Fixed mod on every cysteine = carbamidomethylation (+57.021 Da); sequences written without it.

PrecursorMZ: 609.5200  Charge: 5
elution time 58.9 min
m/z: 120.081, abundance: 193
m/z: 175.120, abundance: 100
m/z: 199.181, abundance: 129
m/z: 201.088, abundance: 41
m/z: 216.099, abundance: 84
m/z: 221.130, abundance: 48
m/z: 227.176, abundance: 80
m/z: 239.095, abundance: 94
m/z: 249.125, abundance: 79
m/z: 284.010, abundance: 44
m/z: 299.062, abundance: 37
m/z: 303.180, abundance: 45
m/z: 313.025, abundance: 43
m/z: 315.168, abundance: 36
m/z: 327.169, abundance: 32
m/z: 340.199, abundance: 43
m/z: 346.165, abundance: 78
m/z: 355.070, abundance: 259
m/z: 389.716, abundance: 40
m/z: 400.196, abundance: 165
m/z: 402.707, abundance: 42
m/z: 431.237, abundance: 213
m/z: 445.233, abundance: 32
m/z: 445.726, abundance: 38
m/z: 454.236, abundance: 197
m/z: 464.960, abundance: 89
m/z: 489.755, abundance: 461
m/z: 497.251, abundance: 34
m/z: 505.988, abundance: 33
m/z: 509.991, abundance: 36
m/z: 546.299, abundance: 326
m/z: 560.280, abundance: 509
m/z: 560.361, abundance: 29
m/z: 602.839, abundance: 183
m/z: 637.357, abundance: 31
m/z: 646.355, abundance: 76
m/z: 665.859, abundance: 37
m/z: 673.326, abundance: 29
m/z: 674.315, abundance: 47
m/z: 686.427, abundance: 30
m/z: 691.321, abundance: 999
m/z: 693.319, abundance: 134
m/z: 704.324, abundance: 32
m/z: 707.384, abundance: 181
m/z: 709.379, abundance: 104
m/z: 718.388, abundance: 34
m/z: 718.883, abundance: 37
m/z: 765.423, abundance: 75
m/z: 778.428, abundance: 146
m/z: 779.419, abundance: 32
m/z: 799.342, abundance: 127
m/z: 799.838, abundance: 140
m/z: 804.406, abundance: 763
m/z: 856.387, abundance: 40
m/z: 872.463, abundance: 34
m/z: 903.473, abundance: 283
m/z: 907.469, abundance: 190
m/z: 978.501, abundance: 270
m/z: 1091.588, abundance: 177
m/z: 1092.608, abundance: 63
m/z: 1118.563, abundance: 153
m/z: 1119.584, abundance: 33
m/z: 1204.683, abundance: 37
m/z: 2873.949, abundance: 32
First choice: ERNPPLAEALLSGSLETFSQVLMEQQR
P(correct): 98%
Other contenders: none found
Theoretical neutral mass: 3042.5444 Da
Precursor mass error: +6.3 ppm
Protein: Protein DDI1 homolog 1 (DDI1, Q8WTU0)
Taxon: Homo sapiens
Precursor neutral mass: 3042.564 Da
Order taken from the database: E1-N3, P5-L6, G13-S14, L15-F18, S19-Q20
Ion assignments:
m/z: 120.081, abundance: 193, assignment: F immonium
m/z: 175.120, abundance: 100, assignment: y1
m/z: 199.181, abundance: 129, assignment: internal LL-CO
m/z: 201.088, abundance: 41, assignment: internal AE
m/z: 216.099, abundance: 84, assignment: internal SQ
m/z: 221.130, abundance: 48, assignment: ?
m/z: 227.176, abundance: 80, assignment: internal LL
m/z: 239.095, abundance: 94, assignment: ?
m/z: 249.125, abundance: 79, assignment: b4++
m/z: 284.010, abundance: 44, assignment: ?
m/z: 299.062, abundance: 37, assignment: ?
m/z: 303.180, abundance: 45, assignment: y2
m/z: 313.025, abundance: 43, assignment: ?
m/z: 315.168, abundance: 36, assignment: internal SQV
m/z: 327.169, abundance: 32, assignment: ?
m/z: 340.199, abundance: 43, assignment: ?
m/z: 346.165, abundance: 78, assignment: y5++
m/z: 355.070, abundance: 259, assignment: ?
m/z: 389.716, abundance: 40, assignment: b7++
m/z: 400.196, abundance: 165, assignment: b3
m/z: 402.707, abundance: 42, assignment: y6++
m/z: 431.237, abundance: 213, assignment: y3
m/z: 445.233, abundance: 32, assignment: b8-H2O++
m/z: 445.726, abundance: 38, assignment: b8-NH3++
m/z: 454.236, abundance: 197, assignment: b8++
m/z: 464.960, abundance: 89, assignment: ?
m/z: 489.755, abundance: 461, assignment: b9++
m/z: 497.251, abundance: 34, assignment: b4
m/z: 505.988, abundance: 33, assignment: ?
m/z: 509.991, abundance: 36, assignment: ?
m/z: 546.299, abundance: 326, assignment: b10++
m/z: 560.280, abundance: 509, assignment: y4
m/z: 560.361, abundance: 29, assignment: ?
m/z: 602.839, abundance: 183, assignment: b11++
m/z: 637.357, abundance: 31, assignment: b12-H2O++
m/z: 646.355, abundance: 76, assignment: b12++
m/z: 665.859, abundance: 37, assignment: b13-H2O++
m/z: 673.326, abundance: 29, assignment: ?
m/z: 674.315, abundance: 47, assignment: ?
m/z: 686.427, abundance: 30, assignment: ?
m/z: 691.321, abundance: 999, assignment: y5
m/z: 693.319, abundance: 134, assignment: ?
m/z: 704.324, abundance: 32, assignment: ?
m/z: 707.384, abundance: 181, assignment: b6
m/z: 709.379, abundance: 104, assignment: b14-H2O++
m/z: 718.388, abundance: 34, assignment: b14++
m/z: 718.883, abundance: 37, assignment: b14++ M+1
m/z: 765.423, abundance: 75, assignment: ?
m/z: 778.428, abundance: 146, assignment: b7
m/z: 779.419, abundance: 32, assignment: ?
m/z: 799.342, abundance: 127, assignment: ?
m/z: 799.838, abundance: 140, assignment: ?
m/z: 804.406, abundance: 763, assignment: y6
m/z: 856.387, abundance: 40, assignment: ?
m/z: 872.463, abundance: 34, assignment: ?
m/z: 903.473, abundance: 283, assignment: y7
m/z: 907.469, abundance: 190, assignment: b8
m/z: 978.501, abundance: 270, assignment: b9
m/z: 1091.588, abundance: 177, assignment: b10
m/z: 1092.608, abundance: 63, assignment: ?
m/z: 1118.563, abundance: 153, assignment: y9
m/z: 1119.584, abundance: 33, assignment: ?
m/z: 1204.683, abundance: 37, assignment: b11
m/z: 2873.949, abundance: 32, assignment: ?

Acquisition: This sample is of Homo sapiens origin. Peptides were produced with trypsin as the protease. Fragmentation type: HCD.